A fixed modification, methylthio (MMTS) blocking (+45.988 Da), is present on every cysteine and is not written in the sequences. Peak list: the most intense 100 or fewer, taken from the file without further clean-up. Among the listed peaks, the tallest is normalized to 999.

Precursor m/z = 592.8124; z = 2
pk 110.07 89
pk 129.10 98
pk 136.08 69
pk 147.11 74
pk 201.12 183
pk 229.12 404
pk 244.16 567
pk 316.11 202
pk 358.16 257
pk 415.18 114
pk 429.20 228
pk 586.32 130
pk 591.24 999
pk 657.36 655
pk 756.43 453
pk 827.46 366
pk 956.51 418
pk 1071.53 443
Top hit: IDEAVAQVDPK, near certain
Elemental formula: C51H85N13O19
Monoisotopic mass: 1183.6085 Da
Precursor mass error: +1.5 ppm
Cleavages seen: 8 of 10
Measured neutral mass: 1183.610 Da
Peak labels:
657.36: y_6
244.16: y_2
756.43: y_7
1071.53: y_10
956.51: y_9
229.12: b_2
827.46: y_8
358.16: b_3
429.20: b_4
316.11: internal DEA
201.12: a_2
586.32: y_5
415.18: internal DEAV
129.10: y_1-H2O
147.11: y_1

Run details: The peptides come from proteins digested with trypsin. The instrument was LTQ Orbitrap Elite.